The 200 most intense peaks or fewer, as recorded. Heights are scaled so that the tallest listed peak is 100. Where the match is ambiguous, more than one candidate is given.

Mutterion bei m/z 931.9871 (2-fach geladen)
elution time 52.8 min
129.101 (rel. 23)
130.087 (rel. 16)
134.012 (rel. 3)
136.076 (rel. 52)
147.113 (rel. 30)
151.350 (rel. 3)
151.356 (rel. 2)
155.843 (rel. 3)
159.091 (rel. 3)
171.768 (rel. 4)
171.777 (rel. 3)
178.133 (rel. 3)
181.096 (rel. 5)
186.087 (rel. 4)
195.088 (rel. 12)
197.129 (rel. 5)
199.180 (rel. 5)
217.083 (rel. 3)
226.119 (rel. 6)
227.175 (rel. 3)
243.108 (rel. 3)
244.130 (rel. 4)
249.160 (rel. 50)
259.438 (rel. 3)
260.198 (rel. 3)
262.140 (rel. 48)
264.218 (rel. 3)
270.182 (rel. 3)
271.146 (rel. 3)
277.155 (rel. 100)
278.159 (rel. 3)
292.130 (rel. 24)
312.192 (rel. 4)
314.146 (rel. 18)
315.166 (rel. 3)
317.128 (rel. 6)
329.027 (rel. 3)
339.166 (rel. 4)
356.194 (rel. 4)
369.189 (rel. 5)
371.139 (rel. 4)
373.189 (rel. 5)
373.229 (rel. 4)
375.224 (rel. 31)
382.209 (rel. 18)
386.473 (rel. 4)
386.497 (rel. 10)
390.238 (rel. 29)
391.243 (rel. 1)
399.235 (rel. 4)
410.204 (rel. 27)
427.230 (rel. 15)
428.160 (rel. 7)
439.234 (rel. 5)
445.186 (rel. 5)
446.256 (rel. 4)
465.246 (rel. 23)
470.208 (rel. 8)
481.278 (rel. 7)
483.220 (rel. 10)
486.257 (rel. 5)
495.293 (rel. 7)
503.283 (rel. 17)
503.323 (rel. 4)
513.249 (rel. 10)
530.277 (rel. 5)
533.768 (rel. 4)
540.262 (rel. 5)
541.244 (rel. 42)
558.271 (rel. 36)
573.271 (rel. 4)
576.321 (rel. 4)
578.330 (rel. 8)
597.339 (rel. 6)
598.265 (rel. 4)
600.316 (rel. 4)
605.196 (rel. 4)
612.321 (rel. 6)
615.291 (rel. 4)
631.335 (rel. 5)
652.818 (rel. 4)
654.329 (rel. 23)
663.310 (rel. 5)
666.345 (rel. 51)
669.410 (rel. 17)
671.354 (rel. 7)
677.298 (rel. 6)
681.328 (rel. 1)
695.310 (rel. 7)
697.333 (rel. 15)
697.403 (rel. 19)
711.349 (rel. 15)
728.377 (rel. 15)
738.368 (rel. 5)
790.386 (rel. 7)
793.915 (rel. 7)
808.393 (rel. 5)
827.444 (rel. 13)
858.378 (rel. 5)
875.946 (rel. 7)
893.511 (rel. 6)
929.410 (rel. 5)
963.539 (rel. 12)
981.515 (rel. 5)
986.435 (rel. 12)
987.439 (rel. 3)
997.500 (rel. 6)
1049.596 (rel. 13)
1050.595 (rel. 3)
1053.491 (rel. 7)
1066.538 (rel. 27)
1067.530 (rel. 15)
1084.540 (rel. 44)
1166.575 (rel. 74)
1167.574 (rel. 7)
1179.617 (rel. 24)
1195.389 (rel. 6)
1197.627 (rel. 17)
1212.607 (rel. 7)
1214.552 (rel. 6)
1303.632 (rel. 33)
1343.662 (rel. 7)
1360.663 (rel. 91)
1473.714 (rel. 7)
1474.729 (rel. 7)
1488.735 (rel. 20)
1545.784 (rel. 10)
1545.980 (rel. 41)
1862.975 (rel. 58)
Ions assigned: 147.113 y1 | 262.140 y2 | 375.224 y3 | 503.283 y4 | 666.345 y5 | 1166.575 y10 | 1303.632 y11 | 793.915 y14++ | 277.155 b2 | 390.238 b3 | 503.323 b4 | 697.403 b6 | 1084.540 b10 | 1197.627 b11 | 1488.735 b13 | 129.101 y1-H2O | 130.087 y1-NH3 | 244.130 y2-H2O | 486.257 y4-NH3 | 1066.538 b10-H2O | 533.768 b10-H2O++ | 1179.617 b11-H2O | 1343.662 b12-NH3 | 249.160 a2 | 669.410 a6 | 1862.975 p | 195.088 GH internal | 199.180 LL-CO internal | 227.175 LL internal | 292.130 YQ internal | 315.166 NSI internal | 136.076 imm(Y) | 278.159 b2 isotope | 391.243 b3 isotope | 1167.574 y10 isotope
Proposed sequence: LYLLGHGENSIYQIDK
Conf.: firm
Could also be: none close
Modified residues: none
Calculated monoisotopic mass: 1861.9574 Da
Precursor error: +1.2 ppm
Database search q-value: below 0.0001
Source protein: Polysaccharide biosynthesis protein (FUT82_03130, A0A0B7GR84)
Residues the ladder does not order: L1-Y2, G7-S10

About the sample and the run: Recorded for this sample: organism: Treponema phagedenis; material: cell pellet. The peptides result from digestion with trypsin. Tandem mass spectra were obtained on Q Exactive.